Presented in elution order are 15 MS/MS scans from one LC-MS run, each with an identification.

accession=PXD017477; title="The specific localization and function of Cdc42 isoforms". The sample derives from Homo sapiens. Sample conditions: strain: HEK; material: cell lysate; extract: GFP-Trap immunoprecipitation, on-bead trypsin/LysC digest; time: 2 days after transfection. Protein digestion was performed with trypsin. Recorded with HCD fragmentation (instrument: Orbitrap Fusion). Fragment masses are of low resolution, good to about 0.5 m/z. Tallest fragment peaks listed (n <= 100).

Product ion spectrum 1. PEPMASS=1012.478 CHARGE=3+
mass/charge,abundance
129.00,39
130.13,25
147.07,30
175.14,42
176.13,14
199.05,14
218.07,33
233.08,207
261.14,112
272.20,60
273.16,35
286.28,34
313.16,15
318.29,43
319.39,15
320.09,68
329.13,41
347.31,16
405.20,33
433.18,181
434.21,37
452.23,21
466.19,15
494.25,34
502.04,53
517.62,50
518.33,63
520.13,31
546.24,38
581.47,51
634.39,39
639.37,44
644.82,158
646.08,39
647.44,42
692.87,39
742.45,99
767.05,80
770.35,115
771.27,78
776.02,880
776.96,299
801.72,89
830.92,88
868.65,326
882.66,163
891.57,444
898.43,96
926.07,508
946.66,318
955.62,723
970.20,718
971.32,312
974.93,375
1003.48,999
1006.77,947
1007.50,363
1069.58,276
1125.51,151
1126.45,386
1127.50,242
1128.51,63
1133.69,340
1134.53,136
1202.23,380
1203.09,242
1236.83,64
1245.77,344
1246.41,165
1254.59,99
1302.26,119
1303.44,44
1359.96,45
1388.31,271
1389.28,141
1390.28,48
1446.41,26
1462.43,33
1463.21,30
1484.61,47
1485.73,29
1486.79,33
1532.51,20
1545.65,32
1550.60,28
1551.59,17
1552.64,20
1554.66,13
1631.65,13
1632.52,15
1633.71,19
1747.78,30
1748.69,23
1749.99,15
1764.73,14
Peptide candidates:
- IFGDLSHQLDQPGHSDEQRERENEAK 99%
Modified residues: none; Formula: C126H195N41O47; Protein match: Bridging integrator 3 (BIN3, Q9NQY0); Location: 215-240
Peaks accounted for:
1006.77	p-H2O^3
955.62	y16^2
926.07	y24^3
891.57	y15^2
1126.45	b10
1202.23	y20^2
974.93	y25^3
1245.77	y21^2
1133.69	y19^2
868.65	y22^3
946.66	y16-H2O^2
1069.58	y18^2
1388.31	y24^2
1127.50	b10 isotope
233.08	a2
433.18	b4
882.66	y15-H2O^2
644.82	y10^2
1302.26	y22^2
770.35	b7
261.14	b2
742.45	a7
1254.59	b11
898.43	b8
801.72	y20^3
830.92	y21^3
518.33	a5
1359.96	y23^2
318.29	b3
329.13	y3-H2O
546.24	b5
434.21	b4 isotope
218.07	y2
405.20	a4
1545.65	b14
1747.78	b16
147.07	y1
1748.69	b16 isotope

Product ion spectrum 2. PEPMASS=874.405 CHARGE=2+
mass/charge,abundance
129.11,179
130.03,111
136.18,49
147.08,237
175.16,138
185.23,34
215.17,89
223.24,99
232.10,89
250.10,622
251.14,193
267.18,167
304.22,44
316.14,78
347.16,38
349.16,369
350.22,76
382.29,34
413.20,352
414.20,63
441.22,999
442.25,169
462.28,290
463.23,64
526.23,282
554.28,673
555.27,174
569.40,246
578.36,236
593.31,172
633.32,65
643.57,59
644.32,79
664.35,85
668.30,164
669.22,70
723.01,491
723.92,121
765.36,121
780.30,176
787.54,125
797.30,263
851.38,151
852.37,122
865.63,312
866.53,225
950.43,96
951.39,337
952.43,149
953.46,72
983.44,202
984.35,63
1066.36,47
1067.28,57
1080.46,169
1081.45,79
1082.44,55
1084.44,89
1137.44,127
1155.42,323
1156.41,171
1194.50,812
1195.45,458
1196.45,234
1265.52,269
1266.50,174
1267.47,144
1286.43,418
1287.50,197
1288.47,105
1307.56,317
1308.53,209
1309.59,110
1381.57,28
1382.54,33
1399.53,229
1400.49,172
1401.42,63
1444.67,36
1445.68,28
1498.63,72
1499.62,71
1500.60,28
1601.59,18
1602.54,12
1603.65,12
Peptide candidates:
- SSEHINEGETAMLVCK 90%
Protein match: Basigin (BSG, P35613); Location: 228-243
Peaks accounted for:
441.22	b4
1194.50	y11
554.28	b5
250.10	y2
723.01	y13^2
1195.45	y11 isotope
1286.43	b12
349.16	y3
413.20	a4
951.39	y9
1155.42	b11
1307.56	y12
865.63	p-H2O^2
462.28	y4
526.23	a5
797.30	b7
147.08	y1 or a2
578.36	b11^2
1399.53	b13
1308.53	y12 isotope
983.44	b9
1287.50	b12 isotope
129.11	y1-H2O
780.30	b7-NH3
555.27	b5 isotope
593.31	y5
1400.49	b13 isotope
1156.41	b11 isotope
1080.46	y10
442.25	b4 isotope
668.30	b6
952.43	y9 isotope
175.16	b2
1137.44	b11-H2O
787.54	y14^2
765.36	y7
1084.44	b10
232.10	y2-H2O
664.35	y6
1081.45	y10 isotope
350.22	y3 isotope
1498.63	b14
1499.62	b14 isotope
669.22	b6 isotope
463.23	y4 isotope
984.35	b9 isotope
1067.28	b10-NH3
1066.36	b10-H2O
304.22	b3
1444.67	y13
1382.54	b13-NH3
1381.57	b13-H2O
1445.68	y13 isotope
1601.59	b15
1602.54	b15 isotope

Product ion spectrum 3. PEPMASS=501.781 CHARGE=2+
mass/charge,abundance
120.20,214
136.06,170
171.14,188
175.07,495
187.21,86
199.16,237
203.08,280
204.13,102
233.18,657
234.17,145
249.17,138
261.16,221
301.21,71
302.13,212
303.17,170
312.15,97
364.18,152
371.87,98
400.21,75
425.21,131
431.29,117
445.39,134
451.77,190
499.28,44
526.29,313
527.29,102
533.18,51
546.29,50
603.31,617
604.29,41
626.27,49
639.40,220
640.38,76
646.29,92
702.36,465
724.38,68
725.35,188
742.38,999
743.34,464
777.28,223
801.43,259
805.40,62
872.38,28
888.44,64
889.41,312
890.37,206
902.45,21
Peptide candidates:
- LFCLTLHR 90%
Protein match: Stalled ribosome sensor GCN1 (GCN1, Q92616); Location: 53-60
Peaks accounted for:
742.38	y6
233.18	a2
175.07	y1
743.34	y6 isotope
526.29	y4
889.41	y7
261.16	b2
639.40	y5
120.20	imm(F)
890.37	y7 isotope
725.35	y6-NH3
364.18	b3
445.39	y7^2
425.21	y3
527.29	y4 isotope
371.87	y6^2
312.15	y2
640.38	y5 isotope
724.38	y6-H2O
872.38	y7-NH3

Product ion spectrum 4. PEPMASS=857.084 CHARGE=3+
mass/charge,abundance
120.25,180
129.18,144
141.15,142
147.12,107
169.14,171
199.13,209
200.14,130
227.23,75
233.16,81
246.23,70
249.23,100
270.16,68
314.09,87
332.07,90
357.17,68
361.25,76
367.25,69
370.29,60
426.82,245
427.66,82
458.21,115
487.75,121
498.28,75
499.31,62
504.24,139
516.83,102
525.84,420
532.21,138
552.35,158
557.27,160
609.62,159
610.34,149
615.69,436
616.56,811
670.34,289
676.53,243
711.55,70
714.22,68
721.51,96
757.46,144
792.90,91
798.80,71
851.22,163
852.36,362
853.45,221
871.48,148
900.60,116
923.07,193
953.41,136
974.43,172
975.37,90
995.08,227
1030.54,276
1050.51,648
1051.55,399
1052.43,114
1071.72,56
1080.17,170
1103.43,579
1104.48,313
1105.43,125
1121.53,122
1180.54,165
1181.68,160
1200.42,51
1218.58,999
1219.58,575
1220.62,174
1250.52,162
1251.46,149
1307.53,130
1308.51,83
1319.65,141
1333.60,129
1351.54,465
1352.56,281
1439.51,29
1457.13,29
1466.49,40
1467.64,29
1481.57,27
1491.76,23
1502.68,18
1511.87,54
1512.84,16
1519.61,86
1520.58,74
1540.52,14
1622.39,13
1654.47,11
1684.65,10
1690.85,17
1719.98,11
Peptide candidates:
- REGDVLSNCEFTPAPTPQEHLTK 90%
Protein match: Tetratricopeptide repeat protein 27 (TTC27, Q6P3X3); Location: 291-313
Peaks accounted for:
1218.58	y11
1050.51	y9
1103.43	b10
1219.58	y11 isotope
1351.54	b12
525.84	y9^2
1051.55	y9 isotope
852.36	y7
1104.48	b10 isotope
670.34	b6
1352.56	b12 isotope
426.82	y7^2
676.53	b12^2
853.45	y7 isotope
974.43	b9
851.22	p-H2O^3
1250.52	b11
557.27	b5
609.62	y11^2
552.35	b10^2
1251.46	b11 isotope
871.48	b8
757.46	b7
1319.65	y12
953.41	y8
1121.53	y10
487.75	b9^2
458.21	b4
147.12	y1
975.37	b9 isotope
314.09	y5^2
1519.61	b14
361.25	y3
498.28	y4
1520.58	b14 isotope

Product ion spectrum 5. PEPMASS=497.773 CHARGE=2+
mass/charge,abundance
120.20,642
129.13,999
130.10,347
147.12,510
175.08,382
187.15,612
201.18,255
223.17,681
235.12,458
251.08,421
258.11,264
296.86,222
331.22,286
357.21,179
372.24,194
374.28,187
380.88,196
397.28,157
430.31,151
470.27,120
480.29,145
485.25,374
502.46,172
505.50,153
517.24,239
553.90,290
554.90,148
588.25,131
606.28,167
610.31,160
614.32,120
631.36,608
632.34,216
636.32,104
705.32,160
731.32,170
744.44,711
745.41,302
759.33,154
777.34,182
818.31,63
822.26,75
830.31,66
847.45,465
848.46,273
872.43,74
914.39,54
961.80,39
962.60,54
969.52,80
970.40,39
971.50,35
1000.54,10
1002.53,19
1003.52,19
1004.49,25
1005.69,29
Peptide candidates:
- FCINSVALK 90%
Protein match: Methionine-R-sulfoxide reductase B2, mitochondrial (MSRB2, Q9Y3D2); Location: 168-176
Peaks accounted for:
129.13	y1-H2O
744.44	y7
223.17	a2
631.36	y6
147.12	y1
847.45	y8
251.08	b2
745.41	y7 isotope
331.22	y3
848.46	b8
517.24	y5
632.34	y6 isotope
430.31	y4
614.32	y6-NH3
636.32	a6
830.31	b8-H2O

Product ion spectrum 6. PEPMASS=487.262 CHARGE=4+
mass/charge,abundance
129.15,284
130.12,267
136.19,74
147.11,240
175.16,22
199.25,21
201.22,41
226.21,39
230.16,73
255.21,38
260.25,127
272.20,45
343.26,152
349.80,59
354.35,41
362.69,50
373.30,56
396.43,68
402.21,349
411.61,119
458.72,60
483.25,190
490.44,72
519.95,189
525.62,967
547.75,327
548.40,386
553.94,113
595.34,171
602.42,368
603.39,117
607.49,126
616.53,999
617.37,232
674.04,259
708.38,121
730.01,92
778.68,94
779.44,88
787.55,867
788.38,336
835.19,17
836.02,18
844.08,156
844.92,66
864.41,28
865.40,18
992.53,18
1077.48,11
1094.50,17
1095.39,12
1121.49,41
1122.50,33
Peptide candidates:
- DRLQYFRDHINDIIK 99%
Modified residues: none; Formula: C87H136N26O25; Protein match: Ras GTPase-activating-like protein IQGAP1 (IQGAP1, P46940); Location: 827-841
Peaks accounted for:
616.53	b9^2
525.62	b12^3
787.55	b12^2
602.42	y5
547.75	b8^2
129.15	y1-H2O
147.11	y1
844.08	b13^2
260.25	y2
607.49	b9-H2O^2
708.38	y11-H2O^2
411.61	b9^3
603.39	y5 isotope
778.68	b12-H2O^2
730.01	b11^2
136.19	imm(Y)
490.44	b7^2
373.30	y3
272.20	b2
255.21	b2-NH3
1094.50	b8
1095.39	b8 isotope

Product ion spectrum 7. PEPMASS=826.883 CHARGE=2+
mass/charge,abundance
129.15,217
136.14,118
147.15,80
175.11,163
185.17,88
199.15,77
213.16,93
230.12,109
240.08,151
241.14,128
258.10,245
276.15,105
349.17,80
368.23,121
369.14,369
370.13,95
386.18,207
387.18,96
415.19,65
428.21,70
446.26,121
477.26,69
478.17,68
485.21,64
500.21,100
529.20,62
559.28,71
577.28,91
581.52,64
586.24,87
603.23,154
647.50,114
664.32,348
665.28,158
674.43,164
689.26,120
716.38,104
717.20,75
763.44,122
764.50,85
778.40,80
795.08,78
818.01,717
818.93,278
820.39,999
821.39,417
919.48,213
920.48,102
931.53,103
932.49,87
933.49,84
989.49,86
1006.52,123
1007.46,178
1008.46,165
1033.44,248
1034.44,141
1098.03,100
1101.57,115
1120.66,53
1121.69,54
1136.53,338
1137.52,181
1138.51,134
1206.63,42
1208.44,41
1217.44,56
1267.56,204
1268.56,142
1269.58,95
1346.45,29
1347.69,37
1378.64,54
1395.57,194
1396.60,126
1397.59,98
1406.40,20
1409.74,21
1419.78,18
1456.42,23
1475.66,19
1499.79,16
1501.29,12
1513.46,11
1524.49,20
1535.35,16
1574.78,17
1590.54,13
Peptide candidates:
- QEQMCNVGVSMGLTR 90%
Protein match: Guanine nucleotide-binding protein-like 3 (GNL3, Q9BVP2); Location: 276-290
Peaks accounted for:
820.39	y8
818.01	p-H2O^2
821.39	y8 isotope
369.14	b3-NH3
664.32	y6
1136.53	y11
1033.44	y10
258.10	b2
919.48	y9
386.18	b3
1267.56	y12
1395.57	y13
1137.52	y11 isotope
175.11	y1
665.28	y6 isotope
603.23	b5-NH3
240.08	b2-H2O
1268.56	y12 isotope
1034.44	y10 isotope
1396.60	y13 isotope
763.44	y7
446.26	y4
368.23	b3-H2O
230.12	a2
276.15	y2
920.48	y9 isotope
500.21	b4-NH3
370.13	b3-NH3 isotope
577.28	y5
989.49	b9
559.28	y5-H2O
428.21	y4-H2O
1378.64	y13-NH3

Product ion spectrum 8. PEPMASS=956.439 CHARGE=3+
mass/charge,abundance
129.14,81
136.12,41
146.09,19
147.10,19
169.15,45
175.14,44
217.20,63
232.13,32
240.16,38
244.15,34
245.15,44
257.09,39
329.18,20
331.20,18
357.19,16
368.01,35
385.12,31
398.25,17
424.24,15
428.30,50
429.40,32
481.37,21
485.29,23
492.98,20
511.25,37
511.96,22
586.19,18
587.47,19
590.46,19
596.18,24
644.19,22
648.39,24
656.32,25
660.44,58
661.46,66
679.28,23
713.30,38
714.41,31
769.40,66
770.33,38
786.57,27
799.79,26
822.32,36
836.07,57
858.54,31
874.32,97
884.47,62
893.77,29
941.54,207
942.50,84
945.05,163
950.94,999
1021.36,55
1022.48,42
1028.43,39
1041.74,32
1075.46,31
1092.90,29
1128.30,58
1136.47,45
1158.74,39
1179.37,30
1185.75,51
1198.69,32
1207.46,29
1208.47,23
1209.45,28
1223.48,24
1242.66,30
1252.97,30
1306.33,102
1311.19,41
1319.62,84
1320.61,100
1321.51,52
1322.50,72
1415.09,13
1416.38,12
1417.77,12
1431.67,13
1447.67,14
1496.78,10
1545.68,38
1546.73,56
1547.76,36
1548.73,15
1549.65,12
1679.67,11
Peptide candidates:
- QQQLDAERLDSYVNADHDLYCNTR 90%
Protein match: Gem-associated protein 8 (GEMIN8, Q9NWZ8); Location: 160-183
Peaks accounted for:
1306.33	y22^2
129.14	b2^2
769.40	y6
661.46	y11^2
836.07	y14^2
1546.73	b13
1021.36	y8
1185.75	y20^2
1136.47	y9
175.14	y1
1022.48	y8 isotope
136.12	imm(Y)
257.09	b2
770.33	y6 isotope
240.16	b2-NH3
511.25	y8^2
1547.76	b13 isotope
1207.46	y10
1208.47	y10 isotope
485.29	b8^2
1447.67	b12

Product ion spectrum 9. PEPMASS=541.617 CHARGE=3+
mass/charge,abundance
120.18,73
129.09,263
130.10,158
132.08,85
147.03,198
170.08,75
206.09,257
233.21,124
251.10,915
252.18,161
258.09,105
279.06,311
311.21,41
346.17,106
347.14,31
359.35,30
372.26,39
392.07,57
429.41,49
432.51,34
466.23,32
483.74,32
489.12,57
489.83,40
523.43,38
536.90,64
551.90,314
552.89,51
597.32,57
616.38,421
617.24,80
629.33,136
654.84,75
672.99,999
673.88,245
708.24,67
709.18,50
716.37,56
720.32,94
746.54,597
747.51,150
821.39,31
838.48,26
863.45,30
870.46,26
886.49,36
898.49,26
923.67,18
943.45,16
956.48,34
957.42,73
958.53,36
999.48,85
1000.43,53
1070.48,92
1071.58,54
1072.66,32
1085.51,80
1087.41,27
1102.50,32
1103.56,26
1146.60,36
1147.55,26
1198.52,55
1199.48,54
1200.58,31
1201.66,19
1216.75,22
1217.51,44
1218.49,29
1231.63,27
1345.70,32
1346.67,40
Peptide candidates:
- MFLEGFRLPGEAQK 99%
Modified residues: none; Formula: C74H115N19O20S; Protein match: Brefeldin A-inhibited guanine nucleotide-exchange protein 1 (ARFGEF1, Q9Y6D6); Location: 783-796
Peaks accounted for:
672.99	y12^2
251.10	a2
746.54	y13^2
616.38	y11^2
551.90	y10^2
279.06	b2
129.09	y1-H2O
147.03	y1
629.33	y6
346.17	y3
258.09	y2-NH3
1085.51	y10-NH3
120.18	imm(F)
392.07	b3
523.43	y9^2
1102.50	y10
863.45	b7-H2O
1231.63	y11
1103.56	y10 isotope
898.49	y8

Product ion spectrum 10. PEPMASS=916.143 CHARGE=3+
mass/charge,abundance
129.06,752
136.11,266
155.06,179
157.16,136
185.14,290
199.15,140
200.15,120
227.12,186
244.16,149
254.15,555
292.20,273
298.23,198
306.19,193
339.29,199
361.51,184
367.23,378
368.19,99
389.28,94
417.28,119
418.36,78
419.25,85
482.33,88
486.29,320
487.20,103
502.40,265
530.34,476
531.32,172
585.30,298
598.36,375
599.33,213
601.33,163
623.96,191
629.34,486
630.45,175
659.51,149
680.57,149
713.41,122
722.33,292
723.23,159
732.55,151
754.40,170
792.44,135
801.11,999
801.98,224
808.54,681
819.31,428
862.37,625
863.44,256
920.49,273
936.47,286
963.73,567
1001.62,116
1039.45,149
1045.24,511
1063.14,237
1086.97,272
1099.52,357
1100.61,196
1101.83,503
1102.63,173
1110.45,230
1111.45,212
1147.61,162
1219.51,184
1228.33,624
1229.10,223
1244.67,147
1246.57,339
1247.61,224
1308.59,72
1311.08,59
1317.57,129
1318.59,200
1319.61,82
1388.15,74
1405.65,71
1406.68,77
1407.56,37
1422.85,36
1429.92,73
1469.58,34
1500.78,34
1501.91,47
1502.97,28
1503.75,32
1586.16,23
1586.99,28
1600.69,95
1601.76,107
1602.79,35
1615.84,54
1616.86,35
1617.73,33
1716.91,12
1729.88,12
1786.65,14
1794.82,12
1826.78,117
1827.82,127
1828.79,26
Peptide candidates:
- KYPGVIYVPEPWAFYTLHVSSRH 99%
Modified residues: none; Formula: C133H188N32O32; Protein match: Ceroid-lipofuscinosis neuronal protein 6 (CLN6, Q9NWW5); Location: 289-311
Peaks accounted for:
801.11	y13^2
1228.33	y21^2
963.73	y16^2
1045.24	y17^2
1101.83	y18^2
819.31	y21^3
1099.52	y9
1246.57	y10
486.29	y4
585.30	y5
722.33	y6
936.47	y8
292.20	b2
920.49	b8
136.11	imm(Y)
1247.61	y10 isotope
1100.61	y9 isotope
623.96	y10^2
754.40	b19^3
723.23	y6 isotope
659.51	y11^2
1317.57	y11
1827.82	y15 isotope
1826.78	y15
1601.76	y13 isotope
487.20	y4 isotope
1600.69	y13
389.28	b3
1429.92	b12
1500.78	b13
1503.75	y12
1729.88	y14

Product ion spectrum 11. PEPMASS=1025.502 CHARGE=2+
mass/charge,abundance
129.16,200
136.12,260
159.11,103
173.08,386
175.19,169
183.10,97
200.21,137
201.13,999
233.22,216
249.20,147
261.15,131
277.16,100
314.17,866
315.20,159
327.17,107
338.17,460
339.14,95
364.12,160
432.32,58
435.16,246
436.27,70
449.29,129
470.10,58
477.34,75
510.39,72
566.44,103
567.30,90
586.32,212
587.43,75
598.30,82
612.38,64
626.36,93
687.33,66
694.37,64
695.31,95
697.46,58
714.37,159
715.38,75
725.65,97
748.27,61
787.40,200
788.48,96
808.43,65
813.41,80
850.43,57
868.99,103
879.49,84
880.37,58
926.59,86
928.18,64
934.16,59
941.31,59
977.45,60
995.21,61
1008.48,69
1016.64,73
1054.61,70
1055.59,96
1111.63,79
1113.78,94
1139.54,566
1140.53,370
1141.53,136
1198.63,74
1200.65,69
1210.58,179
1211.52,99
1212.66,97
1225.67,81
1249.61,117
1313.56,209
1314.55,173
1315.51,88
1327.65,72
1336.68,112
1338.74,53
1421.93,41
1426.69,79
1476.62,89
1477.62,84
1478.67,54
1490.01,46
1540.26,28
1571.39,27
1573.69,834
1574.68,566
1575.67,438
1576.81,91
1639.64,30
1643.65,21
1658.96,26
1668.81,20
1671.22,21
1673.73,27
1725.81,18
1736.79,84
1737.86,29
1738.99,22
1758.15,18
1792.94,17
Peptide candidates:
- TVLYPYCAPYALELDYR 90%
Protein match: 2',5'-phosphodiesterase 12 (PDE12, Q6L8Q7); Location: 315-331
Peaks accounted for:
201.13	b2
314.17	b3
1573.69	y13
1139.54	y9
1574.68	y13 isotope
338.17	y2
173.08	a2
1140.53	y9 isotope
136.12	imm(Y)
435.16	y3-H2O
1313.56	y11
787.40	y13^2
1210.58	y10
1314.55	y11 isotope
175.19	y1
449.29	a4
868.99	y14^2
566.44	y4
1211.52	y10 isotope
183.10	b2-H2O
695.31	y5
1476.62	y12
1477.62	y12 isotope
1736.79	y14
879.49	y7
477.34	b4
1016.64	p-H2O^2
1327.65	a12
436.27	y3-H2O isotope
1008.48	b9
808.43	y6
880.37	y7 isotope
1737.86	y14 isotope

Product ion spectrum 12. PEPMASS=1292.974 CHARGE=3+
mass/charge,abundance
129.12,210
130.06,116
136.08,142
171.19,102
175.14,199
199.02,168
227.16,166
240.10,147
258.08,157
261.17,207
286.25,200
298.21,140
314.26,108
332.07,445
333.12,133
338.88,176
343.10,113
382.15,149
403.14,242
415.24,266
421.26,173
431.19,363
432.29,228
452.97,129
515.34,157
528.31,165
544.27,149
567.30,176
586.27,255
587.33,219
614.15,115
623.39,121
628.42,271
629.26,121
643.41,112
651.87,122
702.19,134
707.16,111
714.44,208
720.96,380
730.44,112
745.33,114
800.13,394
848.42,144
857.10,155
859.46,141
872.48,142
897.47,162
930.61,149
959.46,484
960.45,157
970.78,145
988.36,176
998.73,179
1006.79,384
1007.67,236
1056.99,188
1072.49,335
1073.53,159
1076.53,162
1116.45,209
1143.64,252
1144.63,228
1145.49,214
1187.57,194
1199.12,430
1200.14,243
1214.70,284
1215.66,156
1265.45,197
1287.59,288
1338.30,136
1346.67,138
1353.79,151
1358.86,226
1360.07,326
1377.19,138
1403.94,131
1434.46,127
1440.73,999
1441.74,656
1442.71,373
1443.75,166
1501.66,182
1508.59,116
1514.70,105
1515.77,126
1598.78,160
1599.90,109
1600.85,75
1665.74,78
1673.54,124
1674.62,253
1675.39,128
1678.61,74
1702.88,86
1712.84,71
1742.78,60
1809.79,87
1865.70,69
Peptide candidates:
- VWELGGCANKEVLDYSTPTTNGTPEAALSEDINLIR 90%
Protein match: Signal recognition particle receptor subunit alpha (SRPRA, P08240); Location: 247-282
Peaks accounted for:
1440.73	y13
1441.74	y13 isotope
959.46	y8
800.13	y15^2
1006.79	y19^2
720.96	y13^2
1072.49	y9
1214.70	y11
628.42	y5
415.24	b3
1143.64	y10
1144.63	y10 isotope
1358.86	b26-H2O^2
286.25	b2
175.14	y1
1187.57	b11
1056.99	y20^2
567.30	b5-H2O
528.31	b4
1598.78	y15
1073.53	y9 isotope
960.45	y8 isotope
258.08	a2 or y4^2
515.34	y4
1215.66	y11 isotope
857.10	y16^2
136.08	imm(Y)
872.48	y7
629.26	y5 isotope
745.33	b7
1599.90	y15 isotope
1514.70	b14
1712.84	y16
1865.70	b17

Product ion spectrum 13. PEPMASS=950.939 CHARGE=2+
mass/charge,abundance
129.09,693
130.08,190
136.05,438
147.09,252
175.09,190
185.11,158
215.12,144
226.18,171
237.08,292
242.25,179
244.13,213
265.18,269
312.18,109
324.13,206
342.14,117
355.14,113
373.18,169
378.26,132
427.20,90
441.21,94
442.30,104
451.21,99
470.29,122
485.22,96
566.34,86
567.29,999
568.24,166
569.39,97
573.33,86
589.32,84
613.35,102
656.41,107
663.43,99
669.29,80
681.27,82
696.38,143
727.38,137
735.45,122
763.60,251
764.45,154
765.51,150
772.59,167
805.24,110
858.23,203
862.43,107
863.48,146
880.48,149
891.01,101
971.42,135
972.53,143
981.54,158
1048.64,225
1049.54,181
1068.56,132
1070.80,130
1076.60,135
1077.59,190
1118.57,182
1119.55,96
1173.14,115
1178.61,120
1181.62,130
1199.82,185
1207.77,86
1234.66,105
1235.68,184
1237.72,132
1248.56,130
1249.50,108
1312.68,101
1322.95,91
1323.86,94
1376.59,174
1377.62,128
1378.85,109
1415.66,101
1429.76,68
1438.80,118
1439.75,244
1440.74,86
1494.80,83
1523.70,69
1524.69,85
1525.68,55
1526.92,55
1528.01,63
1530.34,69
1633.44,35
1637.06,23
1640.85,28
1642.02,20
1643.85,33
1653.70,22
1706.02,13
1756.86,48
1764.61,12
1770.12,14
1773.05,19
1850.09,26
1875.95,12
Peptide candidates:
- TYLFEEFLMNWHDR 99%
Modified residues: none; Formula: C89H121N21O24S; Protein match: Cytoplasmic dynein 2 heavy chain 1 (DYNC2H1, Q8NCM8); Location: 1156-1169
Peaks accounted for:
136.05	imm(Y)
237.08	a2
265.18	b2
858.23	y6
175.09	y1
1118.57	y8
1376.59	y10
727.38	y5
971.42	y7
378.26	b3
1377.62	y10 isotope
613.35	y4
1119.55	y8 isotope
427.20	y3
1523.70	y11

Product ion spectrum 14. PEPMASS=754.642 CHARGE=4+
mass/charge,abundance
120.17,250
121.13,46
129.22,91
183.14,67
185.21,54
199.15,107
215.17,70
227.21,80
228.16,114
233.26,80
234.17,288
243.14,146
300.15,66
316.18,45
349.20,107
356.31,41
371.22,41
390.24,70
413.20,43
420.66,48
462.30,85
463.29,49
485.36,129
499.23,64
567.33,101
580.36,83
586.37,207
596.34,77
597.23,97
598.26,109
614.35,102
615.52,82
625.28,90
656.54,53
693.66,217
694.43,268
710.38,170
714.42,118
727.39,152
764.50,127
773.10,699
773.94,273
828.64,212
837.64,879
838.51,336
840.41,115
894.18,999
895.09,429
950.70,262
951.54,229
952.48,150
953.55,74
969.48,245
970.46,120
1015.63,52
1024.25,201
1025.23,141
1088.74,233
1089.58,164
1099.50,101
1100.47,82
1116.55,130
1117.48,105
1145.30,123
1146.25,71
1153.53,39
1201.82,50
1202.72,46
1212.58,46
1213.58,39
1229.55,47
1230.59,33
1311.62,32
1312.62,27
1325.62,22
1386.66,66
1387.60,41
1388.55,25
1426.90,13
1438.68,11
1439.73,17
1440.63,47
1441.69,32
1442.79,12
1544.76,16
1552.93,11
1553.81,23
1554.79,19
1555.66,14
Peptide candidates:
- LNSNNALIEFLLEGTPEIREHYLDSK 99%
Modified residues: none; Formula: C134H211N35O44; Protein match: Conserved oligomeric Golgi complex subunit 3 (COG3, Q96JB2); Location: 661-686
Peaks accounted for:
894.18	y15^2
837.64	y14^2
773.10	y13^2
234.17	y2
950.70	y16^2
120.17	imm(F)
969.48	b9
1088.74	y18^2
828.64	y14-H2O^2
586.37	a6
1024.25	y17^2
710.38	b7-NH3
727.39	b7
1116.55	b10
485.36	b9^2
1145.30	y19^2
970.46	b9 isotope
840.41	b8
228.16	b2
349.20	y3
1117.48	b10 isotope
614.35	b6
1099.50	b10-NH3
597.23	b6-NH3
129.22	y1-H2O
625.28	y5
462.30	y4
1100.47	b10-NH3 isotope
1386.66	y11
1201.82	y20^2
1229.55	b11
1212.58	b11-NH3
1387.60	y11 isotope
1213.58	b11-NH3 isotope
1230.59	b11 isotope
1544.76	y13

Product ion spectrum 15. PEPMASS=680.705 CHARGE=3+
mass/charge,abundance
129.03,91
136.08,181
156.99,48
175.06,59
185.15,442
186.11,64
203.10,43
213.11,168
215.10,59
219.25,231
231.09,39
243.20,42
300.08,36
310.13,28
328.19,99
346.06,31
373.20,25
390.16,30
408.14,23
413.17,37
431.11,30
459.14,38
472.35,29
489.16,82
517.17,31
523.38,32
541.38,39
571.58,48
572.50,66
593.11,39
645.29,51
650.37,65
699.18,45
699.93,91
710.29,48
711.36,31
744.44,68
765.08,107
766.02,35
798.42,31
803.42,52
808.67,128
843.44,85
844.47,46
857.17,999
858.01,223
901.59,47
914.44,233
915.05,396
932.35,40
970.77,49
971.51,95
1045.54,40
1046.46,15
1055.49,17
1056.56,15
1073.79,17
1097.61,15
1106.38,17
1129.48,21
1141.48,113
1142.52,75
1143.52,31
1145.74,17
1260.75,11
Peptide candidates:
- VLDPSMVILEVACEPIRR 90%
Protein match: Anaphase-promoting complex subunit 2 (ANAPC2, Q9UJX6); Location: 409-426
Peaks accounted for:
857.17	y15^2
185.15	a2
914.44	y16^2
213.11	b2
808.67	y14^2
765.08	y13^2
328.19	b3
971.51	y17^2
175.06	y1
541.38	y4
300.08	a3
523.38	y4-H2O
472.35	y8^2
310.13	b3-H2O
1097.61	b10